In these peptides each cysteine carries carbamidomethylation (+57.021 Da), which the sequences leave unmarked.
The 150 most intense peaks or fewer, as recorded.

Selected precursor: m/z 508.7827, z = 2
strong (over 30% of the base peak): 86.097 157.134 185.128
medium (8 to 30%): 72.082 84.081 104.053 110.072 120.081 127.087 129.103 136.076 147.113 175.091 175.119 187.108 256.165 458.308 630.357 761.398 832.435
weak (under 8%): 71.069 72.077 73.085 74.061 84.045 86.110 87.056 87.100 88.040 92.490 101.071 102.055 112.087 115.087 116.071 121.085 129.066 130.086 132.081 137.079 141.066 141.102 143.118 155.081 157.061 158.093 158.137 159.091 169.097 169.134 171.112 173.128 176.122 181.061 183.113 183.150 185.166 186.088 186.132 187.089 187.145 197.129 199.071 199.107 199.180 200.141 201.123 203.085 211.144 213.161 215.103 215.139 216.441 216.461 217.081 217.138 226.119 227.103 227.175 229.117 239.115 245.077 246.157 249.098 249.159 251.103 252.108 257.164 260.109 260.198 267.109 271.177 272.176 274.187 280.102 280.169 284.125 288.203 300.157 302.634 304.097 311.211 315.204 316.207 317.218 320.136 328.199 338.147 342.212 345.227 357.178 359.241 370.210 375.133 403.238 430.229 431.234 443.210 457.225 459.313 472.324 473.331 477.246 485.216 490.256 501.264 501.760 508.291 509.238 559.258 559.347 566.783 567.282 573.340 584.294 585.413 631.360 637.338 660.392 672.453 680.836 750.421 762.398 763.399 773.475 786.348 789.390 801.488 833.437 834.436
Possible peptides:
1. ALAMGDLAVR (prob. 0.99)
PTMs: none
Monoisotopic mass: 1015.5485 Da
Matched intensity: 58%
Cleavages seen: 8 of 9
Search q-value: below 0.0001
From protein: Vesicle-fusing ATPase (EmuJ_000338600, A0A068XVN1)
Residues: 498-507
Species: Echinococcus multilocularis
Fragment matches: 86.10 [immonium L/I]; 157.13 [a2]; 185.13 [b2]; 630.36 [y6]; 832.44 [y8]; 72.08 [immonium V]; 175.12 [y1]; 458.31 [y4]; 761.40 [y7]; 256.17 [b3]; 104.05 [immonium M]; 175.09 [int. AM-CO]; 833.44 [y8 13C]; 631.36 [y6 13C]; 87.10 [immonium L/I 13C]; 158.09 [y1-NH3]; 201.12 [int. DL-CO]; 143.12 [int. AV-CO]; 203.09 [int. AM]; 573.34 [y5]; 762.40 [y7 13C]; 274.19 [y2]; 88.04 [immonium D]; 345.23 [y3]; 459.31 [y4 13C]; 257.16 [y2-NH3]; 112.09 [immonium R-NH3]; 357.18 [int. GDLA]; 186.13 [b2 13C]; 375.13 [int. AMGD]; 328.20 [y3-NH3]; 158.14 [a2 13C]; 304.10 [int. MGD]; 171.11 [int. AV]; 73.09 [immonium V 13C]; 300.16 [int. DLA]; 834.44 [y8 13C2]; 176.12 [y1 13C]; 559.26 [b6]; 229.12 [int. DL]; 763.40 [y7 13C2]
Likely co-fragmented peptide: IEHEVNESILALR (3+), giving 288.20 [y2]; 359.24 [y3]; 472.32 [y4]; 509.24 [b4]; 585.41 [y5]; 801.49 [y7]

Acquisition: The sample material stems from Echinococcus multilocularis. Experimental condition: material: metacestode vesicle tissue; method: nanoLC C18, Q Exactive, data-dependent label-free. Digestion protease: trypsin. The spectra were recorded with HCD fragmentation.